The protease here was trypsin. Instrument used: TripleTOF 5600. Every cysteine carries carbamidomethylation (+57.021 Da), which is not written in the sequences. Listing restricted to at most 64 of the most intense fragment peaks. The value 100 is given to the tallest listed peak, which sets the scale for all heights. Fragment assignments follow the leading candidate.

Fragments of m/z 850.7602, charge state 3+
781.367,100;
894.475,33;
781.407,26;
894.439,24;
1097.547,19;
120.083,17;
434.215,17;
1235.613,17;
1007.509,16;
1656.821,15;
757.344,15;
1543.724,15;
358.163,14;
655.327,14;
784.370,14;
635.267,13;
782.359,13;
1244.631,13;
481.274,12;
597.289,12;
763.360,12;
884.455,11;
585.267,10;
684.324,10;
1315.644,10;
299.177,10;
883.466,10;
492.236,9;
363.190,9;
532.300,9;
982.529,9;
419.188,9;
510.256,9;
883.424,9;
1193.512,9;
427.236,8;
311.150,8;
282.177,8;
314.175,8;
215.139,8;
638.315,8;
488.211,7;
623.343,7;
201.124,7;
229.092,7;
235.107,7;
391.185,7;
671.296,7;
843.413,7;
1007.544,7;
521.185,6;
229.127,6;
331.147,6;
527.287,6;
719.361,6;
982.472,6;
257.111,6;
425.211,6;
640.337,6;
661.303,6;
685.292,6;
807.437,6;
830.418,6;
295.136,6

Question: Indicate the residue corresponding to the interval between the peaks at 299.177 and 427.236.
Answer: Subtraction gives 128.059, which matches the residue mass of glutamine (Q) (128.059).

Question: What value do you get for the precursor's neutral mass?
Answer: A neutral mass of 2549.259 Da follows from (m/z − 1.00728) × 3.

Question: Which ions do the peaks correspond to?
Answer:
ion	m/z
imm F	120.083
internal-NN	229.092
internal-YA	235.107
b3	299.177
internal-VEE	358.163
y3	363.190
y7^2	391.185
b4	427.236
y5	597.289
internal-PSYASE	635.267
b6-NH3	638.315
y6	684.324
y7-H2O	763.360
y7	781.367
b7	784.370
b8	883.466
b9	982.529
y9	1007.544
b10	1097.547
y11	1235.613
b11	1244.631
b12	1315.644
b14	1543.724
b15	1656.821

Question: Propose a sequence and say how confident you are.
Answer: LGQQVEEVVDFANNLLPSYASEK
Chance of being right: 0.99
Not ruled out: -